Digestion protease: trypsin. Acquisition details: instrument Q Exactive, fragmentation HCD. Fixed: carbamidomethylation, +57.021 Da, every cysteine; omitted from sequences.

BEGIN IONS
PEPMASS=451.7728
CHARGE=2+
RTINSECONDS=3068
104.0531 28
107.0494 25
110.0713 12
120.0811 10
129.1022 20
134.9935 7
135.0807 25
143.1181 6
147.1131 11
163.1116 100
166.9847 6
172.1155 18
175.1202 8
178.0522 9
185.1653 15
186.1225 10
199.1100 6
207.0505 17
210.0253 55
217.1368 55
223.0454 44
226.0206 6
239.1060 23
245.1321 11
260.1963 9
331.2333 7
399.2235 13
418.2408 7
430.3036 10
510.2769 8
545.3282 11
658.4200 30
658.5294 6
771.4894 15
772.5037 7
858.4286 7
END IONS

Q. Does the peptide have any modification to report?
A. No modification to report.

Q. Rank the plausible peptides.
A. MLLDVALK
Confidence in the match: near certain, 99%

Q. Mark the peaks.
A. 104.0531 is imm(M), 129.1022 is y1-H2O, 147.1131 is y1, 217.1368 is a2, 245.1321 is b2, 260.1963 is y2, 331.2333 is y3, 399.2235 is internal-LDVA, 430.3036 is y4, 545.3282 is y5, 658.4200 is y6, 771.4894 is y7

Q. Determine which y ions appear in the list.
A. y1, y2, y3, y4, y5, y6 and y7.